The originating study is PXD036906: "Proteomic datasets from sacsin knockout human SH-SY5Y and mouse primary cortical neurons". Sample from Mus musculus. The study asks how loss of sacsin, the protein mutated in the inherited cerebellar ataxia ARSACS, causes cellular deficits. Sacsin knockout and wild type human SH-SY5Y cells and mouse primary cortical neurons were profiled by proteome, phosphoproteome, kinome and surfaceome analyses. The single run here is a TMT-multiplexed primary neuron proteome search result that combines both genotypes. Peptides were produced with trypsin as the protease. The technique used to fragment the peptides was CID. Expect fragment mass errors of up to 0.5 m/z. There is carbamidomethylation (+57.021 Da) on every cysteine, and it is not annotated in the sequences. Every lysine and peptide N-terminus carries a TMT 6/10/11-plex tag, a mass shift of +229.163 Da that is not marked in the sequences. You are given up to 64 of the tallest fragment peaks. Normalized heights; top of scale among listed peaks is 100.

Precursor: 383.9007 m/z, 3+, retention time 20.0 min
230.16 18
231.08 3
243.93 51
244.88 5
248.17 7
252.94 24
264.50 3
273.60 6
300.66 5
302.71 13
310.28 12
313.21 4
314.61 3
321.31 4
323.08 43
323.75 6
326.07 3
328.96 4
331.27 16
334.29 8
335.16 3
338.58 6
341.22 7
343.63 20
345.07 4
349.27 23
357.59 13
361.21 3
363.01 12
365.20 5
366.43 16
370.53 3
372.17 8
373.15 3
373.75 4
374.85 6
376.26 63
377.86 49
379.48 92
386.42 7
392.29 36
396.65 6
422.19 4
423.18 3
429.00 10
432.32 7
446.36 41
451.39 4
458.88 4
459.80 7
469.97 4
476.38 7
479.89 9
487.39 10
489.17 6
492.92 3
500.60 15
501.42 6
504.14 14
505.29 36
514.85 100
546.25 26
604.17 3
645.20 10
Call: ATSGVEK
How sure: very likely, 95%
Alternative assignments: none close
Modified residues: only the fixed ones
Chemical formula: C44[13C]8H90N10[15N]2O16
Precursor error: -0.4 ppm
Explained intensity: 27%
Cleavages seen: 4 of 6
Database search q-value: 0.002
Protein: Kelch-like protein 7 (Klhl7, Q8BUL5)
Measured neutral mass: 1148.680 Da
Order not fixed by the main ion series: A1-S3
What each peak is:
y(1)+ 376.26
y(2)+ 505.29
y(3)++ 302.71
y(4)++ 331.27
b(3)+ 489.17
b(4)+ 546.25
b(5)+ 645.20
b(5)++ 323.08
p-H2O+++ 377.86